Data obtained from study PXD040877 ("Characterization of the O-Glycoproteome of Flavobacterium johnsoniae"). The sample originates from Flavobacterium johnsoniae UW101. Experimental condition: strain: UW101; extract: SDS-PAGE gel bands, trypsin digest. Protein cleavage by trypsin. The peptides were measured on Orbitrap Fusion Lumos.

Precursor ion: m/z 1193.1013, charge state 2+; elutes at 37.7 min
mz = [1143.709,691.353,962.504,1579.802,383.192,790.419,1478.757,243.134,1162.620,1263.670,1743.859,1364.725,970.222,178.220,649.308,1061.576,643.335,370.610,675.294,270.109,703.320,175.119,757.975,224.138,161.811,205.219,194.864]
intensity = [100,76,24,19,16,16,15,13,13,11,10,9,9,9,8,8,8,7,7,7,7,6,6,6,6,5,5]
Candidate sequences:
1) IEGTIEYTNTTTVATVPQW[+3.9949]TR	85%
2) something else	15%
Modified residues: oxidation to kynurenine on W19 | Calculated monoisotopic mass: 2384.1860 Da | Precursor mass error: +0.9 ppm | Intensity explained: 55% | Cleavages seen: 12 of 20 | Organism: Flavobacterium johnsoniae | Measured neutral mass: 2384.188 Da
Ion assignments:
m/z 691.353: y_5
m/z 962.504: y_8
m/z 1579.802: y_14
m/z 383.192: b_4-H2O
m/z 790.419: y_6
m/z 1478.757: y_13
m/z 243.134: b_2
m/z 1162.620: y_10
m/z 1263.670: y_11
m/z 1364.725: y_12
m/z 1061.576: y_9
m/z 643.335: b_6
m/z 175.119: y_1